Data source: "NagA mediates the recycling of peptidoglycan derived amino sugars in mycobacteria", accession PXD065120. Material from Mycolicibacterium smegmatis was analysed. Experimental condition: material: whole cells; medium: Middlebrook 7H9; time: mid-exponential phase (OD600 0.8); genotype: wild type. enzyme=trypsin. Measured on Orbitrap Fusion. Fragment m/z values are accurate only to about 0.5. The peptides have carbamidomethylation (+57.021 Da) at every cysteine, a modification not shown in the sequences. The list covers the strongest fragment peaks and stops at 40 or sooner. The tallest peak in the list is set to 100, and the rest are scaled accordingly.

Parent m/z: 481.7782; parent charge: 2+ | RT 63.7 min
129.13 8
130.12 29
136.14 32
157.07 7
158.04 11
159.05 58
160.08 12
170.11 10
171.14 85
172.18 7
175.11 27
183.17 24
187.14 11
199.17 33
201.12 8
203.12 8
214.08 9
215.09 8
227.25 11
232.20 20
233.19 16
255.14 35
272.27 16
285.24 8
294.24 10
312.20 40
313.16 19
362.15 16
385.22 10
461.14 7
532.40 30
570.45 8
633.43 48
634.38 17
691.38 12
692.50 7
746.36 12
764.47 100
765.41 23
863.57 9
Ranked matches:
1) VVMTFLPR, probability 0.99
Modified residues: none | Explained intensity: 54% | Bond coverage: 7 of 7 | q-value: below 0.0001
Assignments: 157.07 -> y1-H2O, 158.04 -> y1-NH3, 171.14 -> a2, 175.11 -> y1, 199.17 -> b2, 272.27 -> y2, 312.20 -> b3-H2O, 385.22 -> y3, 532.40 -> y4, 633.43 -> y5, 634.38 -> y5 isotope, 691.38 -> b6, 764.47 -> y6, 765.41 -> y6 isotope, 863.57 -> y7